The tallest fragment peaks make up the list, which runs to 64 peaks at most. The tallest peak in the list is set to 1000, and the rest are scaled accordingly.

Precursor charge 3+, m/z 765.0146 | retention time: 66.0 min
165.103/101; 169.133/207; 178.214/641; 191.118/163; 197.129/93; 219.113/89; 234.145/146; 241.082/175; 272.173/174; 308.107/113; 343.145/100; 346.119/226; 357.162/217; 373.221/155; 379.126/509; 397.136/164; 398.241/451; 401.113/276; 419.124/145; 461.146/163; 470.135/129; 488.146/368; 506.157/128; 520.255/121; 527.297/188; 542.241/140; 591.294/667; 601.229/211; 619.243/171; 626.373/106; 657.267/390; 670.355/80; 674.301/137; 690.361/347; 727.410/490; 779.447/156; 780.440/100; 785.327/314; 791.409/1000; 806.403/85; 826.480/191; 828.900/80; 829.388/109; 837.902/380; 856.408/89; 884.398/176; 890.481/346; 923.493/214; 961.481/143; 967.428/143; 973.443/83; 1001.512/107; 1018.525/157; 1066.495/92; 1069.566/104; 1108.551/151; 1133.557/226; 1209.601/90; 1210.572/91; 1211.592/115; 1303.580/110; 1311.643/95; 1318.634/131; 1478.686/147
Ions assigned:
272.173  y_2
373.221  y_3
520.255  y_4
591.294  y_5
690.361  y_6
791.409  y_7
890.481  y_8
1018.525  y_9
1133.557  y_10
1318.634  y_12
1478.686  y_13
837.902  y_15²⁺
419.124  b_3
506.157  b_4
619.243  b_5
527.297  y_5-CH4SO
727.410  y_7-CH4SO
826.480  y_8-CH4SO
1001.512  y_9-NH3
1069.566  y_10-CH4SO
828.900  y_15-H2O²⁺
829.388  y_15-NH3²⁺
241.082  b_2-H2O
401.113  b_3-H2O
488.146  b_4-H2O
601.229  b_5-H2O
169.133  int. PV-CO
197.129  int. PV
346.119  int. C[Carbamidomethyl]GQ
357.162  int. PVC[Carbamidomethyl]
461.146  int. C[Carbamidomethyl]GQD
542.241  int. PVC[Carbamidomethyl]GQ
657.267  int. PVC[Carbamidomethyl]GQD
Likeliest peptide: EEC[Carbamidomethyl]SIPVC[Carbamidomethyl]GQDQVTVAM[Oxidation]TPR (confidence 0.99)
Formula: C92H153N27O35S3 | Calculated mass: 2292.0185 Da | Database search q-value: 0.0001 | Neutral mass: 2292.022 Da | Residues the ladder does not order: E1-C3, P6-V7, G9-Q10, P19-R20
Likely interfering peptide: FATTFYQHLADSK [z=2] - b_2 219.113, y_2 234.145, y_6 670.355, y_8 961.481, y_9 1108.551, y_10 1209.601

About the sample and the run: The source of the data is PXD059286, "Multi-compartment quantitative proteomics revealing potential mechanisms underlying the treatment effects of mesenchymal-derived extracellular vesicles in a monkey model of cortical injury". The sample under study is from Macaca mulatta. Peptides were produced with trypsin as the protease. Spectra were recorded on Orbitrap Fusion Lumos using HCD fragmentation.